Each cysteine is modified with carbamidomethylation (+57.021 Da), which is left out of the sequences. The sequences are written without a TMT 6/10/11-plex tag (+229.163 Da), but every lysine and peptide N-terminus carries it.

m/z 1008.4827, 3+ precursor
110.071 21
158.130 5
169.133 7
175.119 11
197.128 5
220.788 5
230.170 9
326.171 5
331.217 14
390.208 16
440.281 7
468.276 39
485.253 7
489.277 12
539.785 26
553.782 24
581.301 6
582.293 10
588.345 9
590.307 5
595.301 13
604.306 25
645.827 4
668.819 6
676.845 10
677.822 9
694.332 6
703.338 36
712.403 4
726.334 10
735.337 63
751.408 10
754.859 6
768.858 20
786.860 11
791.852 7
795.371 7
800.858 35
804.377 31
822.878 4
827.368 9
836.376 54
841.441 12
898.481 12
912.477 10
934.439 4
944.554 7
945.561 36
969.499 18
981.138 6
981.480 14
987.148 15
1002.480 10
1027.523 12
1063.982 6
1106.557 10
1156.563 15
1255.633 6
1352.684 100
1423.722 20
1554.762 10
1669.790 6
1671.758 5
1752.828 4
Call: THPFEAGHTM(+15.99)DMAPVEEFYVVSQR
Confidence in the match: 99%
Theoretical neutral mass: 3022.4156 Da
Intensity explained: 74%
Cleavages seen: 21 of 23
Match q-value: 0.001
Protein: DUF4198 domain-containing protein (DQK91_18590, A0A6P1ZCS2)
Protein positions: 45-68
Organism: Oceanidesulfovibrio marinus
Measured neutral mass: 3022.426 Da
Residues the ladder does not order: P3-F4, S22-Q23
Matched peaks:
mz,ion
175.119,y1
390.208,y3
489.277,y4
588.345,y5
751.408,y6
898.481,y7
1027.523,y8
1156.563,y9
1255.633,y10
1352.684,y11
676.845,y11++
1423.722,y12
1554.762,y13
1669.790,y14
331.217,b1
468.276,b2
712.403,b4
841.441,b5
912.477,b6
969.499,b7
485.253,b7++
1106.557,b8
553.782,b8++
604.306,b9++
677.822,b10++
735.337,b11++
800.858,b12++
1671.758,b13
836.376,b13++
934.439,b15++
1752.828,y15-CH4SO
595.301,b9-H2O++
668.819,b10-H2O++
726.334,b11-H2O++
791.852,b12-H2O++
827.368,b13-H2O++
440.281,a2
987.148,parent-CH4SO+++
1002.480,parent-H2O+++
169.133,PV-CO internal
197.128,PV internal
326.171,PVE internal
110.071,Imm-H
230.170,cleaved tag

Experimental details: The sample analysed here came from Oceanidesulfovibrio marinus. Experimental condition: run type: fraction series; strain: CS1; material: cells. Digestion of the proteins employed trypsin. Fragment spectra were generated by HCD and measured on Q Exactive Plus.